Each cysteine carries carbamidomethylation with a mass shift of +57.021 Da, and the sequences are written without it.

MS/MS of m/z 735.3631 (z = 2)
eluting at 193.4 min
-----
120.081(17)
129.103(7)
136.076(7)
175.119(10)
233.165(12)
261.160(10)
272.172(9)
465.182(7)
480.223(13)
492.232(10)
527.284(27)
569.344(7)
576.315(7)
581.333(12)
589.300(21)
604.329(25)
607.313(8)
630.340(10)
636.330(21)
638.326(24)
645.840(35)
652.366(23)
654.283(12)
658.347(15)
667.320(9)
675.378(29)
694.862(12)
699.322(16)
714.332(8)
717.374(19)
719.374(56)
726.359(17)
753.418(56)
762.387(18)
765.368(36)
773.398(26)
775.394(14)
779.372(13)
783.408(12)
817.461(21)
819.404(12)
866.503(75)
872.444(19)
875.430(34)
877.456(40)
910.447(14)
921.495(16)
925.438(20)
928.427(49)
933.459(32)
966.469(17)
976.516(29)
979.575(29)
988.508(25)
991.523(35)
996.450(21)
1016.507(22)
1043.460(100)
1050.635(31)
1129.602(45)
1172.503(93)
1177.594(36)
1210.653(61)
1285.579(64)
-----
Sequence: ALLEDYEFWQR, high
Modifications: none
Molecular formula: C69H96N16O20
Monoisotopic mass: 1468.6987 Da
Precursor error: +8.8 ppm
Share of listed intensity explained: 25%
Bonds covered: 7 of 10
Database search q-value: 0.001
Fragment annotation: F immonium = 120.081, Y immonium = 136.076, y1 = 175.119, y4 = 636.330, precursor-18(2+) = 726.359, y5 = 765.368, y6 = 928.427, y7 = 1043.460, y8 = 1172.503, y9 = 1285.579

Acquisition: The study covers Homo sapiens and Toxoplasma gondii RH. Experimental condition: strain: RH AP2XII-1 mAID / AP2XI-2 mAID; material: infected human foreskin fibroblast cells; genotype: AP2XII-1 and AP2XI-2 conditional double knockdown (auxin-inducible degron); treatment: indole-3-acetic acid (AP2 depletion); time: 48 h; medium: DMEM with 10% fetal bovine serum. The digesting enzyme was trypsin. The peptides were measured on Q Exactive HF.